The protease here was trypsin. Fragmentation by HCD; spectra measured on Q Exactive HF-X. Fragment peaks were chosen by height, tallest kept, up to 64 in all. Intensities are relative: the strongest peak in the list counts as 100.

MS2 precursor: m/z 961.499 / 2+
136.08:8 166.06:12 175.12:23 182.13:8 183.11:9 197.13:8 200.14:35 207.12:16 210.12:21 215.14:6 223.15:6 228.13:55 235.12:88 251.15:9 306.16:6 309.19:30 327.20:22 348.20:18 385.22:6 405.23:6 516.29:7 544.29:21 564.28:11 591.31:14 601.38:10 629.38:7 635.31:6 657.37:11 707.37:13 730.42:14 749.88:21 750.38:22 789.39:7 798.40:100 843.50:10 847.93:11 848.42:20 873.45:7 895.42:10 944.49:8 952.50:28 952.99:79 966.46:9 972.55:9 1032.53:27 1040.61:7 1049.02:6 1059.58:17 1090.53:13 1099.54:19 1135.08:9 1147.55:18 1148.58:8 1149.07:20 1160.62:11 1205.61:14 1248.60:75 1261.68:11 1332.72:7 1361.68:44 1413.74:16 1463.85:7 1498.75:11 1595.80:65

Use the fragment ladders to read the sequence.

The neutral mass of the precursor (m/z 961.499, 2+) is 1920.983 Da.

y series read C-terminus first; origin at water plus a proton (19.018):
y1 175.12: +156.10 = R
y2 306.16: +131.04 = M
y3 405.23: +99.07 = V
y4 591.31: +186.08 = W
y ion 1032.53: +441.22 = a gap, not read here
y ion 1147.55: +115.02 = D
y ion 1248.60: +101.05 = T
y ion 1361.68: +113.08 = L/I
y ion 1498.75: +137.07 = H
y ion 1595.80: +97.05 = P
Last y ion to MH+: 326.19 = a gap, not read here

Beginning at a proton (1.007), read the b ions from the N-terminus:
b2 228.13: +227.12 = a gap that fits A + R, or L/I + N, or Q + V (order open)
b3 327.20: +99.07 = V

What the steps support is [227.12]VPHLTD[441.22]WVMR; they leave the rest open. Mass does not tell L from I, so L stands for either.

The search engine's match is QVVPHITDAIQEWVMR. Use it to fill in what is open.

- QV: calculated 227.127, observed 227.12
- AIQE: calculated 441.222, observed 441.22
Calculated mass 1920.988 Da; observed 1920.983 Da.

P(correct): 0.99
Peak identities:
* 175.12 = y1
* 306.16 = y2
* 405.23 = y3
* 591.31 = y4
* 1032.53 = y8
* 1147.55 = y9
* 1248.60 = y10
* 1361.68 = y11
* 1498.75 = y12
* 749.88 = y12 2+
* 1595.80 = y13
* 798.40 = y13 2+
* 847.93 = y14 2+
* 228.13 = b2
* 327.20 = b3
* 789.39 = y13-H2O 2+
* 210.12 = b2-H2O
* 309.19 = b3-H2O
* 544.29 = b5-NH3
* 657.37 = b6-NH3
* 873.45 = b8-NH3
* 944.49 = b9-NH3
* 200.14 = a2
* 952.50 = precursor-H2O 2+
* 952.99 = precursor-NH3 2+
* 197.13 = internal-VP
* 207.12 = internal-PH-CO
* 215.14 = internal-IT
* 223.15 = internal-HI-CO
* 235.12 = internal-PH
* 251.15 = internal-HI
* 348.20 = internal-PHI
* 564.28 = internal-PHITD
* 635.31 = internal-PHITDA
* 750.38 = y12 2+ isotope